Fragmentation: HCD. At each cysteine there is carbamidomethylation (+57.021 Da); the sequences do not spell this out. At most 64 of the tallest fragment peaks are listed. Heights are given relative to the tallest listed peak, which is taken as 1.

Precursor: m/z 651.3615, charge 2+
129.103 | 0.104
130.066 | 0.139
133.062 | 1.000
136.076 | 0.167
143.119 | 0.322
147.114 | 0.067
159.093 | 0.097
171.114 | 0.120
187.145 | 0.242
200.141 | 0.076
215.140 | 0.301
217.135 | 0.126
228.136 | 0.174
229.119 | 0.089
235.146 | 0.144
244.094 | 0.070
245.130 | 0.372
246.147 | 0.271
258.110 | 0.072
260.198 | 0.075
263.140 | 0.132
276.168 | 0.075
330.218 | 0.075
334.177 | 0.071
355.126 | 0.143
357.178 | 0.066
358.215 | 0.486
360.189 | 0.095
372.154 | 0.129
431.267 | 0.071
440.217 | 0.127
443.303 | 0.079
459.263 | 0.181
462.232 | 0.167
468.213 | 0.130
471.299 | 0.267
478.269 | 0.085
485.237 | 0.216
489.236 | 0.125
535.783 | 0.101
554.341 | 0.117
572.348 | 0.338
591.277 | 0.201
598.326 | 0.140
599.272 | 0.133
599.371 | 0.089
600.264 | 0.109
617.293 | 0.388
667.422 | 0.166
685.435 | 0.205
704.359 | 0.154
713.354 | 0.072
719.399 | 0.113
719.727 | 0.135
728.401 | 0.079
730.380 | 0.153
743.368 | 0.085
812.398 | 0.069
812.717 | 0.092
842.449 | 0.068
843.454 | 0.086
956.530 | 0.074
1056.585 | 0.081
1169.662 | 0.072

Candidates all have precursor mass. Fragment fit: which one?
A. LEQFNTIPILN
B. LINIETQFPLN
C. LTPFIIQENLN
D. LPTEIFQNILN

Select C (LTPFIIQENLN). b and y ions matched to peaks: 4 for A, 4 for B, 13 for C and 4 for D.

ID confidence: confident
Fragment ions: 133.062 (y1), 246.147 (y2), 360.189 (y3), 489.236 (y4), 617.293 (y5), 730.380 (y6), 843.454 (y7), 215.140 (b2), 459.263 (b4), 572.348 (b5), 685.435 (b6), 1056.585 (b9), 1169.662 (b10), 228.136 (y2-H2O), 229.119 (y2-NH3), 599.272 (y5-H2O), 600.264 (y5-NH3), 713.354 (y6-NH3), 554.341 (b5-H2O), 667.422 (b6-H2O), 187.145 (a2), 431.267 (a4), 217.135 (internal PF-CO), 244.094 (internal EN), 245.130 (internal PF), 258.110 (internal QE), 357.178 (internal ENL), 358.215 (internal PFI), 372.154 (internal QEN), 471.299 (internal PFII), 485.237 (internal IQEN), 728.401 (internal PFIIQE)